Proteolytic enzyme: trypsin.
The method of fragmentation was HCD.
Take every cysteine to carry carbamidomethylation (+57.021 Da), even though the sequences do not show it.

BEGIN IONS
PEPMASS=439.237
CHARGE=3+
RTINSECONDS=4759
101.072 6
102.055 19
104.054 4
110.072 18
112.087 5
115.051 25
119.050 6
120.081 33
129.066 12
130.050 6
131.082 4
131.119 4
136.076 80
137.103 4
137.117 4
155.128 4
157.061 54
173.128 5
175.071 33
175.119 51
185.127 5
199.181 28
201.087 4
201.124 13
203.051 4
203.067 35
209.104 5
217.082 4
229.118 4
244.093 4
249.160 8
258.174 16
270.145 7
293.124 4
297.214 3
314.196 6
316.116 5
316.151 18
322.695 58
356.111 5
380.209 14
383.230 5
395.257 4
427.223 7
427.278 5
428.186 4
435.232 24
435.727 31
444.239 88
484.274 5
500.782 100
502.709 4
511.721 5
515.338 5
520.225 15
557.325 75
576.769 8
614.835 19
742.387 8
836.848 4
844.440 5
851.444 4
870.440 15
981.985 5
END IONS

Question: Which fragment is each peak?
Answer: {"y1": 175.119, "y4": 515.338, "y4 2+": 258.174, "y5 2+": 322.695, "y6 2+": 380.209, "y7 2+": 444.239, "y8 2+": 500.782, "y9 2+": 557.325, "y10 2+": 614.835, "b2": 203.067, "b3": 316.151, "y2-NH3": 314.196, "y3-NH3": 427.278, "y6-NH3": 742.387, "y7-NH3": 870.440, "y7-H2O 2+": 435.232, "y7-NH3 2+": 435.727, "a2": 175.071, "int AL": 185.127, "int EA": 201.087, "int DL-CO": 201.124, "int DL": 229.118, "int QD": 244.093, "int DEA": 316.116, "immonium Q": 101.072, "immonium E": 102.055, "immonium R-NH3": 112.087}

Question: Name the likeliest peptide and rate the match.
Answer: SDLIQDEALRR [99%]

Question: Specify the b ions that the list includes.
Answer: b2 and b3.

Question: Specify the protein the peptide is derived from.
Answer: E3 SUMO-protein ligase NSE2 (NSMCE2, Q96MF7), residues 223 to 233.